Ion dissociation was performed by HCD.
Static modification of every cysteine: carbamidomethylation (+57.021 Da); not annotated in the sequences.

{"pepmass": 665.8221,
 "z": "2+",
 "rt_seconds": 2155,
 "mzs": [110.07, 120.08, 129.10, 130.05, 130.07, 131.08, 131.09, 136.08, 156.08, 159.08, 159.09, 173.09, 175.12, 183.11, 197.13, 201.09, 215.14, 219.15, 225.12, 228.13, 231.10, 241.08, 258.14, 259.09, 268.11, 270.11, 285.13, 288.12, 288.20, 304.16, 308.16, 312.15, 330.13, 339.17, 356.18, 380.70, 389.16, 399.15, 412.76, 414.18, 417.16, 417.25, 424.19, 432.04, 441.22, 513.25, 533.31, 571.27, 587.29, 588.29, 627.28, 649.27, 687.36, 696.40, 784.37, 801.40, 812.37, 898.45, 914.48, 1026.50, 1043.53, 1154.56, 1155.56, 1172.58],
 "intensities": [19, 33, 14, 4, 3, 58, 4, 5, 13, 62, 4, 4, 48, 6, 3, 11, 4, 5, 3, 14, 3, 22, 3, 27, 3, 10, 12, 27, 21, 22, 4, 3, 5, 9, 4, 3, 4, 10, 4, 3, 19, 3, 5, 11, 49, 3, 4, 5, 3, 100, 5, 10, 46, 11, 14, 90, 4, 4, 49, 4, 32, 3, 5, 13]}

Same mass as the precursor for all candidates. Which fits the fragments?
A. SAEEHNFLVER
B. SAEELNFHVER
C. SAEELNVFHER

Option C.

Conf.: secure, 99%
Assigned peaks: 175.12 is y1, 304.16 is y2, 441.22 is y3, 588.29 is y4, 687.36 is y5, 801.40 is y6, 914.48 is y7, 1043.53 is y8, 1172.58 is y9, 159.08 is b2, 288.12 is b3, 417.16 is b4, 424.19 is y3-NH3, 571.27 is y4-NH3, 784.37 is y6-NH3, 1026.50 is y8-NH3, 1154.56 is y9-H2O, 270.11 is b3-H2O, 399.15 is b4-H2O, 131.08 is a2, 173.09 is AE-CO internal, 201.09 is AE internal, 228.13 is LN internal, 231.10 is EE-CO internal, 241.08 is EE-H2O internal, 259.09 is EE internal, 285.13 is FH internal, 330.13 is AEE internal, 414.18 is FHE internal, 110.07 is Imm-H, 120.08 is Imm-F